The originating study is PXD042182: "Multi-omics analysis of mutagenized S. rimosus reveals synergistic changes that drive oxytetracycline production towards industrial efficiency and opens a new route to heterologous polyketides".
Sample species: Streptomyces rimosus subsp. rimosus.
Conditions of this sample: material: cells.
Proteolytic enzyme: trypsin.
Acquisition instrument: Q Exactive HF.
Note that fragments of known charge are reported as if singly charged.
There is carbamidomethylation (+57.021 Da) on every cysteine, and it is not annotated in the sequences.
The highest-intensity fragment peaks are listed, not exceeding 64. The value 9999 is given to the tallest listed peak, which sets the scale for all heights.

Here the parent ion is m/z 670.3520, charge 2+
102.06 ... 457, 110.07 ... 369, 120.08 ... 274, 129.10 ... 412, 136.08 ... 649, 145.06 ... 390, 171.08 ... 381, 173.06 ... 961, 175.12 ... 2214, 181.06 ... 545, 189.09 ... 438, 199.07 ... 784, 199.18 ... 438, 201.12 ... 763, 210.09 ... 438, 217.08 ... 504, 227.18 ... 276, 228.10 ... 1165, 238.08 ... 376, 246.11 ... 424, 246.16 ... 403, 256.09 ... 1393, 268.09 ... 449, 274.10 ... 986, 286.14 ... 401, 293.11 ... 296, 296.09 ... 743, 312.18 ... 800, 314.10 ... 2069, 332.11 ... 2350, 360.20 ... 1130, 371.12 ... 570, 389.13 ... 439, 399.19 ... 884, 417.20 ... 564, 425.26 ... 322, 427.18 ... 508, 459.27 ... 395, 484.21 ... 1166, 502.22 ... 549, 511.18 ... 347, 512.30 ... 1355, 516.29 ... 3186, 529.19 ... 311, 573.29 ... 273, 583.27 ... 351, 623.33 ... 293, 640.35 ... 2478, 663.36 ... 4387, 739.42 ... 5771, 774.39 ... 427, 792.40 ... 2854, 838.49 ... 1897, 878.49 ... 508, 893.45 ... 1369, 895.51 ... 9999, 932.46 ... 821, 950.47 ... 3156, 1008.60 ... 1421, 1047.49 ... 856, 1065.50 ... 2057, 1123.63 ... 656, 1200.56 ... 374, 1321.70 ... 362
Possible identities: {"ESDIGVVQSLHR": 0.99}
Molecular formula: C56H94N18O20 | Mass error: +0.2 ppm | Intensity explained: 52% | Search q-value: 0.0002 | Neutral mass: 1338.689 Da | Stretches of unproven order: E1-S2
Marked peaks: y8 (895.51), y6 (739.42), y5 (640.35), b3 (332.11), y1 (175.12), b3-H2O (314.10), y7 (838.49), y9 (1008.60), y4 (512.30), b5-H2O (484.21), y2 (312.18), b2-H2O (199.07), int SL (201.12), y10 (1123.63), b5 (502.22), y8-NH3 (878.49), b4-H2O (427.18), b2 (217.08), a1 (102.06), a2 (189.09), int DIG (286.14), imm H (110.07), b6-H2O (583.27), y3 (425.26), y5-NH3 (623.33)